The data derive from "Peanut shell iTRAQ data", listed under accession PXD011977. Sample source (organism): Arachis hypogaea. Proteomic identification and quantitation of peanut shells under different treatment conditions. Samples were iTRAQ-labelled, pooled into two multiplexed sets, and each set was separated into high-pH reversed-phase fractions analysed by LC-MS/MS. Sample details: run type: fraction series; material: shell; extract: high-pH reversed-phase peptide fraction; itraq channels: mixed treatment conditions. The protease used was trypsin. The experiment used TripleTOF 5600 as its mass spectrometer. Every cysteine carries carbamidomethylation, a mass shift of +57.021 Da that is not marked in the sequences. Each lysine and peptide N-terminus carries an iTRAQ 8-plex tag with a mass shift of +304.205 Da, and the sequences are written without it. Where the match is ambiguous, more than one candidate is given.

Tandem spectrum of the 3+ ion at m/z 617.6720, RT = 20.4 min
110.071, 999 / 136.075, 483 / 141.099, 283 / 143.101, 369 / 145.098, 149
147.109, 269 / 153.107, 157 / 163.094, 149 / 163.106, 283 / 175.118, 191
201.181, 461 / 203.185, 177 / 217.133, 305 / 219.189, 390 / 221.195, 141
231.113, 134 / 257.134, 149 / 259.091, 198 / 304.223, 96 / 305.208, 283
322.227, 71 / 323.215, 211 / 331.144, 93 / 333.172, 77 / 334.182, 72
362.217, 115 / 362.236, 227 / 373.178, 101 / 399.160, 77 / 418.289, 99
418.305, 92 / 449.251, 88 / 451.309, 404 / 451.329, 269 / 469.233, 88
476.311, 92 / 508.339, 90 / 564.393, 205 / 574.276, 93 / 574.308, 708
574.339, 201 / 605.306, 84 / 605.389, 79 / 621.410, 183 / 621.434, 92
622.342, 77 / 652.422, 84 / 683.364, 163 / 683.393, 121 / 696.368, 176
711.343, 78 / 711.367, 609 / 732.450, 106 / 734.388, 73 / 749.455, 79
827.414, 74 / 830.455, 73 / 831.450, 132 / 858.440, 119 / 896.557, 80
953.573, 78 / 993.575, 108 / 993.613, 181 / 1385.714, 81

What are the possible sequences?
GPDHFPFQGIK, 0.99

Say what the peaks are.
| m/z | ion |
|---|---|
| 110.071 | immonium H |
| 574.308 | b3 |
| 711.367 | b4 |
| 451.309 | y1 |
| 362.236 | b1 |
| 564.393 | y2 |
| 993.613 | y6 |
| 858.440 | b5 |
| 732.450 | y4-NH3 |
| 621.434 | y3 |
| 896.557 | y5 |